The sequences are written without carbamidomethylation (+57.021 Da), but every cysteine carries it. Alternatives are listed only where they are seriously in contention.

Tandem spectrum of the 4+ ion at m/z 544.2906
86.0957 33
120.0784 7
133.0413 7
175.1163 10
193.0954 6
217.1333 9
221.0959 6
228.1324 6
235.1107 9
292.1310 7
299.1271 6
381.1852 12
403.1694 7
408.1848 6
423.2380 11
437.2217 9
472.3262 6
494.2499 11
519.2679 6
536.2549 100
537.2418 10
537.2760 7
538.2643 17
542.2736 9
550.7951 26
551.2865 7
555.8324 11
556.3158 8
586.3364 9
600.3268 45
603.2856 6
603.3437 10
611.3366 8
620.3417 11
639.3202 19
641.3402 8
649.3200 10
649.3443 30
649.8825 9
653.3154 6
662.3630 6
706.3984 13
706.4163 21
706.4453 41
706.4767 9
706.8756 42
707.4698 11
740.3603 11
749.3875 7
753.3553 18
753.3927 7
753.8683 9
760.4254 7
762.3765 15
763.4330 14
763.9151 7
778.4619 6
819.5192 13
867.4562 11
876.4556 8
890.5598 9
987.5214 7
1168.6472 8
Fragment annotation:
* 408.1848 = y3+
* 536.2549 = y5+
* 649.3443 = y6+
* 876.4556 = y8+
* 235.1107 = b4++
* 639.3202 = b6+
* 437.2217 = b8++
* 550.7951 = b10++
* 600.3268 = b11++
* 706.8756 = b13++
* 763.4330 = b14++
* 542.2736 = b10-NH3++
* 641.3402 = b12-NH3++
* 217.1333 = a2+
* 611.3366 = a6+
* 228.1324 = internal LN
* 86.0957 = imm L/I
* 133.0413 = imm C(cam)
First choice: IMSHLGPHLNVVNLLGACTK
Conf.: very likely
Mods: only the fixed ones
Mass error: -7.7 ppm
Matched intensity: 46%
Backbone bonds with an ion: 10 of 19
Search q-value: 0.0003

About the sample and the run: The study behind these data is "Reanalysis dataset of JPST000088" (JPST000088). Organism of origin: Homo sapiens. enzyme=trypsin. MS/MS acquired on TripleTOF 5600.